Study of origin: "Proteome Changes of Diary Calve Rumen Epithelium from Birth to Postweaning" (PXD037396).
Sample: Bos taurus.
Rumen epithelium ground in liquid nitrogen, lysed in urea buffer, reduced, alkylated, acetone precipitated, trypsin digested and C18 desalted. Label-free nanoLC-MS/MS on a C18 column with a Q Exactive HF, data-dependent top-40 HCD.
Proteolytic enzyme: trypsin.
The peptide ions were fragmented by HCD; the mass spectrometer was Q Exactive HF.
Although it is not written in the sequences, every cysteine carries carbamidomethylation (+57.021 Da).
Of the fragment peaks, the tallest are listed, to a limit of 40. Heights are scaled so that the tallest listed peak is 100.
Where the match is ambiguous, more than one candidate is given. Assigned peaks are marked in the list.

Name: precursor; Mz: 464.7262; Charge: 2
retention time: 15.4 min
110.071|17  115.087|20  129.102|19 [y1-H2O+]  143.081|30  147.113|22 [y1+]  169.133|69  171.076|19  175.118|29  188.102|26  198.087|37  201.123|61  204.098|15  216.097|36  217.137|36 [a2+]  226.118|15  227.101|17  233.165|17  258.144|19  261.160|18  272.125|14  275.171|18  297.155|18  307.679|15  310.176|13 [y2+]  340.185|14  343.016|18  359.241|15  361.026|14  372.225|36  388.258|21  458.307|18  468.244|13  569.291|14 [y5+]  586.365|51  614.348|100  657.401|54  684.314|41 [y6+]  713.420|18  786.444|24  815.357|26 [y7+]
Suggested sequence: LMDASTYK - probable
Elemental formula: C40H65N9O14S
Theoretical neutral mass: 927.4372 Da
Error: +0.7 ppm
Intensity explained: 16%
Bond coverage: 5 of 7
From protein: Phosphomevalonate kinase (PMVK, Q2KIU2)
Taxon: Bos taurus